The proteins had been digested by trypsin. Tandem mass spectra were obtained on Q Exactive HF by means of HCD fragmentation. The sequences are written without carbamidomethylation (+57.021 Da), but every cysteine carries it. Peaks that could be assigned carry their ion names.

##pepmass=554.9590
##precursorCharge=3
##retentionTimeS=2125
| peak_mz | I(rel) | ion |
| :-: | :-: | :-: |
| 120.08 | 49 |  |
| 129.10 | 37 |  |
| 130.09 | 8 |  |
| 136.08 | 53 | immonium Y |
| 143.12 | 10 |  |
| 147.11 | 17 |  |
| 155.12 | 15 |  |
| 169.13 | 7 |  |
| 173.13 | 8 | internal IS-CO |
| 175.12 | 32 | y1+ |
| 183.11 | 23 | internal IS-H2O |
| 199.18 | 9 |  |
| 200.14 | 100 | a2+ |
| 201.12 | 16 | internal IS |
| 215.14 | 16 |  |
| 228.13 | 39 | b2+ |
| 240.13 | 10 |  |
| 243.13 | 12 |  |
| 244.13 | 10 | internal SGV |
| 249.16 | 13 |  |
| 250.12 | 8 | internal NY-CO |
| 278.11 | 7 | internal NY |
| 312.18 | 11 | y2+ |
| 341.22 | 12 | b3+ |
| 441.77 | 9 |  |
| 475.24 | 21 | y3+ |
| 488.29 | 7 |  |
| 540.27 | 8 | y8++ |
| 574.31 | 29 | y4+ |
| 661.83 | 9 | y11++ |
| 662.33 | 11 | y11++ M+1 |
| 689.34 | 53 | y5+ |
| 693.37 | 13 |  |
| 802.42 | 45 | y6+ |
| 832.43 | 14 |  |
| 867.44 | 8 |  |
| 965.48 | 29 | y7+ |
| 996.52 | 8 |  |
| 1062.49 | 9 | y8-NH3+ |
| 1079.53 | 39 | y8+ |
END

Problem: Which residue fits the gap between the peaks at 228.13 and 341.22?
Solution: Gap: 113.09 | Match: leucine or isoleucine (L/I) | Residue mass: 113.08

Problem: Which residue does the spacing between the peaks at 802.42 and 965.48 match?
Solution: With a residue mass of 163.06, tyrosine (Y) matches the gap of 163.06.

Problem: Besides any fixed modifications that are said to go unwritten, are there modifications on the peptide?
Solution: No, nothing to report.

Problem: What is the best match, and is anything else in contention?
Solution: NLISGVNYLDVYHR (prob. 0.99)

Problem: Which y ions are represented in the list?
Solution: y1, y2, y3, y4, y5, y6, y7, y8 and y11.